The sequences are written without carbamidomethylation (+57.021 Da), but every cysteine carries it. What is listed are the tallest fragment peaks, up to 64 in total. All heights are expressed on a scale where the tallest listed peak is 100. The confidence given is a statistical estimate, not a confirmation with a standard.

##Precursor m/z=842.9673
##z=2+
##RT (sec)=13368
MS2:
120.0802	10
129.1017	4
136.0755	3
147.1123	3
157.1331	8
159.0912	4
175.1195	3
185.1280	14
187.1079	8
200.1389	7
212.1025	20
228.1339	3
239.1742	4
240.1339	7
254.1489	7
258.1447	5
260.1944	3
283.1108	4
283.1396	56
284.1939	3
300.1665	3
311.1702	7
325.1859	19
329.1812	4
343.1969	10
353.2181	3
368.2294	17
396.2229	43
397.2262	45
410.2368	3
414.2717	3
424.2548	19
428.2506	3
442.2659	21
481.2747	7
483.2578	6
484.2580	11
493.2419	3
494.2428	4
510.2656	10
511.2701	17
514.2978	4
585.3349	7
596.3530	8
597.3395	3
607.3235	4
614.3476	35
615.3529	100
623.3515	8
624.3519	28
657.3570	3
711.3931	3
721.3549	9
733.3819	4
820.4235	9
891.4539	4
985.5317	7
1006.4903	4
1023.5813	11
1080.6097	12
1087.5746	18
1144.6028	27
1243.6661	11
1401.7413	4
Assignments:
  147.1123 y1
  260.1944 y2
  721.3549 y7
  820.4235 y8
  891.4539 y9
  1087.5746 y11
  1144.6028 y12
  1243.6661 y13
  1401.7413 y15
  185.1280 b2
  284.1939 b3
  442.2659 b5
  129.1017 y1-H2O
  657.3570 y7-CH4SO
  1023.5813 y11-CH4SO
  353.2181 b4-H2O
  424.2548 b5-H2O
  157.1331 a2
  414.2717 a5
  228.1339 internal AVG
  240.1339 internal AVS-H2O
  254.1489 internal VGP
  258.1447 internal AVS
  325.1859 internal AVGP
  329.1812 internal AVSA
Peptide matches: {"LAVSAVGPVAVGM(ox)DAALK": 0.99}
Molecular formula: C74H129N19O23S; Precursor error: -1.7 ppm; Explained intensity: 29%; Bond coverage: 10 of 17; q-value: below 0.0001; Protein match: Counting factor associated protein D (TRIADDRAFT_36902, B3RJ92); Residues: 450-467; Precursor neutral mass: 1683.920 Da; Order not fixed by the main ion series: L1-A2, S4-A5, P8-V9, G12-A16

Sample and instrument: The material is from Trichoplax sp. H2. Experimental condition: material: whole animals. Protein digestion was performed with trypsin. The mass spectrometer used was Q Exactive, with HCD as the fragmentation method.